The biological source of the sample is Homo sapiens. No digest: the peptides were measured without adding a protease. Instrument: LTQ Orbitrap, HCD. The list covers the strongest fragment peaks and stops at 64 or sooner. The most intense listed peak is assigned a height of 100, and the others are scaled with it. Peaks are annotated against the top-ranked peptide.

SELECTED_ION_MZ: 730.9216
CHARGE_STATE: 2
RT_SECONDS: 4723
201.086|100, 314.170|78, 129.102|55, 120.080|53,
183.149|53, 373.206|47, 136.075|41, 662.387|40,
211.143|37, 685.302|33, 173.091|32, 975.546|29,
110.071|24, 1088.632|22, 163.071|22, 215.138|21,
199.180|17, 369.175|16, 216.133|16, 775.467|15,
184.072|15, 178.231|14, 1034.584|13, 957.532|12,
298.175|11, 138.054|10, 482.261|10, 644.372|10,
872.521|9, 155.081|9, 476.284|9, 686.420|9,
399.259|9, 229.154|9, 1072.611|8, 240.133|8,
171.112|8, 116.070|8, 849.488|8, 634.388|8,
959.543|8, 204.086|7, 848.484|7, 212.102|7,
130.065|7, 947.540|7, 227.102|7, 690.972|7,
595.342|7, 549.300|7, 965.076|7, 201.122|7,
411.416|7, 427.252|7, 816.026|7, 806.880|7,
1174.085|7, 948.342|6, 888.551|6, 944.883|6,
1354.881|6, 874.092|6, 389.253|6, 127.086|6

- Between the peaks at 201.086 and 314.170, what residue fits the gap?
  Observed difference: 113.084. Matching residue: leucine or isoleucine (L/I). Residue mass: 113.084.

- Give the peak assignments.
    163.071 y2
  373.206 y4
  848.484 y8
  1034.584 y10
  201.086 b2
  314.170 b3
  427.252 b4
  975.546 b9
  1088.632 b10
  595.342 b6-18
  957.532 b9-18
  173.091 a2
  399.259 a4
  298.175 internal PIS
  389.253 internal KFL
  476.284 internal SKFL
  120.080 immonium F
  849.488 y8 M+1

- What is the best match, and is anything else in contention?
  AELISVSKFLPISG
ID confidence: 0.99
Lower-ranked matches: nothing close

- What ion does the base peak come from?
  The peak at m/z 201.086 belongs to b2, i.e. the first 2 residues (AE), charge 1+.

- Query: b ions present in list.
  b2, b3, b4, b9 and b10.

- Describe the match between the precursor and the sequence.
  A theoretical m/z of 730.9216 puts the error at 0.0 ppm.

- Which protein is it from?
  Scavenger receptor cysteine-rich type 1 protein M130 (CD163, Q86VB7), residues 1126 to 1139.